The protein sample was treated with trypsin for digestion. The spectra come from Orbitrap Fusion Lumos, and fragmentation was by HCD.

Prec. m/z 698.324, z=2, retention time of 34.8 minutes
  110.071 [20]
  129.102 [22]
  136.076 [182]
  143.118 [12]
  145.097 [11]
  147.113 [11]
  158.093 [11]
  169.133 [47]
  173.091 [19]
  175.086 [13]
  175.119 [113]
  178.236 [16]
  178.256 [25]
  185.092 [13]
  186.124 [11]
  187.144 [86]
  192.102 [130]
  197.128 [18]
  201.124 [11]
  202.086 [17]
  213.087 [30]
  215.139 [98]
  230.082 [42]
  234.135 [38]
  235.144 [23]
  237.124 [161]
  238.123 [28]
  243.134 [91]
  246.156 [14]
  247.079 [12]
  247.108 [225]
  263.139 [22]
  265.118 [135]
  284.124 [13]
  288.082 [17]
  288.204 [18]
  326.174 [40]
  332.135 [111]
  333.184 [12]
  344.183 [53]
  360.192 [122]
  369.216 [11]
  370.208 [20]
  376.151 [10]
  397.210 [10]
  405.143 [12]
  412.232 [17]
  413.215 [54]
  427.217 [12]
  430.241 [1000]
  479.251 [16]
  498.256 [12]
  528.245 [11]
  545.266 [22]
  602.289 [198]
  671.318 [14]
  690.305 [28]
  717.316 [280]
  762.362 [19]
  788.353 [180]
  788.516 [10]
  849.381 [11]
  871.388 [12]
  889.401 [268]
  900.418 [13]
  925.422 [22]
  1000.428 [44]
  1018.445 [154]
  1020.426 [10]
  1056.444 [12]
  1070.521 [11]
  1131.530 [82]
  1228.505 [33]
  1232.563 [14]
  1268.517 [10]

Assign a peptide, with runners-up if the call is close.
YTLETAN(deam)GDPSAR
ID confidence: almost certain, 99%

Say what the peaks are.
430.241: y4
717.316: y7
889.401: y9
247.108: b2-H2O
602.289: y6
136.076: imm(Y)
788.353: y8
237.124: a2
1018.445: y10
265.118: b2
360.192: b3-H2O
175.119: y1
215.139: internal-TL
243.134: internal-LE
187.144: internal-TL-CO
1131.530: y11
413.215: y4-NH3
344.183: internal-TLE
1000.428: y10-H2O
213.087: internal-DP
545.266: y5
173.091: internal-TA
197.128: internal-TL-H2O
288.082: internal-N(deam)GD
412.232: y4-H2O
246.156: y2
185.092: internal-PS
333.184: y3
871.388: y9-H2O
145.097: internal-TA-CO
158.093: y1-NH3
528.245: y5-NH3

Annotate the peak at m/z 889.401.
At m/z 889.401 the ion is y9, which denotes the last 9 residues (TANGDPSAR), charge 1+.

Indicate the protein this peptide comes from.
Transcription termination factor Rho (rho, Q2RFV5), residues 153 to 165 (other genes whose proteins hold it: 1).

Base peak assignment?
The peak at m/z 430.241 comes from y4, that is, the last 4 residues (PSAR), charge 1+.

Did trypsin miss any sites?
No, none.